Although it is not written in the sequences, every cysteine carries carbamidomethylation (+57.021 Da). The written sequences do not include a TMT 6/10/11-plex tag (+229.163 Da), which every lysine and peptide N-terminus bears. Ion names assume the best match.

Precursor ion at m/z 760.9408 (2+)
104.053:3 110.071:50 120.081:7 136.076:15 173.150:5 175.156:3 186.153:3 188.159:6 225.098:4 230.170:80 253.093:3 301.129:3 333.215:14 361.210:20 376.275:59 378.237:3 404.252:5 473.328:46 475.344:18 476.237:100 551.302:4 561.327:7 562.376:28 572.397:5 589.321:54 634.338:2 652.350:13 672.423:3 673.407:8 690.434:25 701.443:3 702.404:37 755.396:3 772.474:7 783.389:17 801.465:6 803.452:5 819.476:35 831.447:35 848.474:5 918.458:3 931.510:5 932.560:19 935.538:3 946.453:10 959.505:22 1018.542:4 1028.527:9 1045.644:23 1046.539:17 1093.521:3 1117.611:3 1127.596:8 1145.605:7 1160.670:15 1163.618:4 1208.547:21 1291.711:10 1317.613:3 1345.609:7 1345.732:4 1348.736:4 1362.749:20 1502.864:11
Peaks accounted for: 104.053: M immonium, 230.170: tag ion, 333.215: a1, 361.210: b1, 376.275: y1, 475.344: y2, 476.237: b2, 561.327: a3, 562.376: y3, 589.321: b3, 672.423: y4-H2O, 673.407: y4-NH3, 690.434: y4, 702.404: b4, 801.465: y5-H2O, 803.452: a5, 819.476: y5, 831.447: b5, 931.510: a6, 932.560: y6, 959.505: b6, 1018.542: a7, 1028.527: b7-H2O, 1045.644: y7, 1046.539: b7, 1117.611: a8, 1127.596: b8-H2O, 1145.605: b8, 1160.670: y8
Best hit: MDLIEQSVK, 99%
Mods: only the fixed ones; Formula: C61[13C]8H119N13[15N]2O20S; Theoretical neutral mass: 1519.8686 Da; Error: -1.0 ppm; Matched intensity: 68%; Bonds covered: 8 of 8; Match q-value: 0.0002; Protein: Phosphopantetheine adenylyltransferase (coaD, P63818); Location: 53-61; Organism: Staphylococcus aureus; Measured neutral mass: 1519.867 Da; Residues whose order the peaks leave open: none

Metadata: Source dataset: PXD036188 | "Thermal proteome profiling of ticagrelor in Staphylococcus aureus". Sampled organism(s): Staphylococcus aureus. The enzyme used for digestion was trypsin. Instrument used: Q Exactive.